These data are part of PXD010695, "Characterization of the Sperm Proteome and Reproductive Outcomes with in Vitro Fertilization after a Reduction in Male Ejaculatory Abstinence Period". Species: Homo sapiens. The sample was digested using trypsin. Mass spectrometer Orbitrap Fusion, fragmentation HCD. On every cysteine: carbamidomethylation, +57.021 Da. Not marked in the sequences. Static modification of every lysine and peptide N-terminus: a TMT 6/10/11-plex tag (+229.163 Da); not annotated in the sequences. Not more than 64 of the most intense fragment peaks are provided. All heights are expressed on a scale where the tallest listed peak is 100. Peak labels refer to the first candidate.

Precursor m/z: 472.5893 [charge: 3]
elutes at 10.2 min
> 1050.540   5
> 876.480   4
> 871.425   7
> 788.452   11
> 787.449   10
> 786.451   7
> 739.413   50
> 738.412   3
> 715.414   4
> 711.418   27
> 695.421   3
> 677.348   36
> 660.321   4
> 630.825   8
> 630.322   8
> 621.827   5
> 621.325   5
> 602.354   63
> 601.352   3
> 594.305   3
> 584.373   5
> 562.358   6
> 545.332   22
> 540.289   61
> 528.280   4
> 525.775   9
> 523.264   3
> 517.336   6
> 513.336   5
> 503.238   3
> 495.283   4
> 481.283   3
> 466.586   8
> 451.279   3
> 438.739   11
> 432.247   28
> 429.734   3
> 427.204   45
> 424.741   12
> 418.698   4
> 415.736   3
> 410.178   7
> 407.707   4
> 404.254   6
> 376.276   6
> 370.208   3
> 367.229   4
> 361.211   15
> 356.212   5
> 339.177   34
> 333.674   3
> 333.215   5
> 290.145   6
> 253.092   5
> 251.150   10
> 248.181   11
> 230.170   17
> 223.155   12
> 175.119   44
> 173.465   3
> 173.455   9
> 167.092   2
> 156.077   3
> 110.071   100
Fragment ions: 175.119 y(1) +R; 290.145 y(2) +D; 427.204 y(3) +H; 540.289 y(4) +I; 677.348 y(5) +H; 339.177 y(5)++; 407.707 y(6)++ +H; 871.425 y(7) +G; 528.280 y(9)++ +AI; 361.211 b(1) +M; 432.247 b(2) +A; 545.332 b(3) +I; 602.354 b(4) +G; 739.413 b(5) +H; 370.208 b(5)++; 438.739 b(6)++ +H; 495.283 b(7)++ +I; 621.325 b(9)++ +HD; 410.178 y(3)-NH3; 523.264 y(4)-NH3; 660.321 y(5)-NH3; 429.734 b(6)-H2O++; 333.215 a(1); 404.254 a(2); 517.336 a(3); 711.418 a(5); 466.586 p-H2O+++; 223.155 int. HI-CO; 251.150 int. HI; 253.092 int. HD; 503.238 int. HIHD; 110.071 immonium H; 230.170 tag ion; 621.827 b(9)++ isotope
Ranked matches:
  MAIGHHIHDR (prob. 0.99)
Elemental formula: C58[13C]4H99N20[15N]O15S
Theoretical neutral mass: 1414.7455 Da
Matched intensity: 80%
Bond coverage: 9 of 9
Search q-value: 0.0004
Organism: Homo sapiens
Neutral mass: 1414.746 Da
Stretches of unproven order: none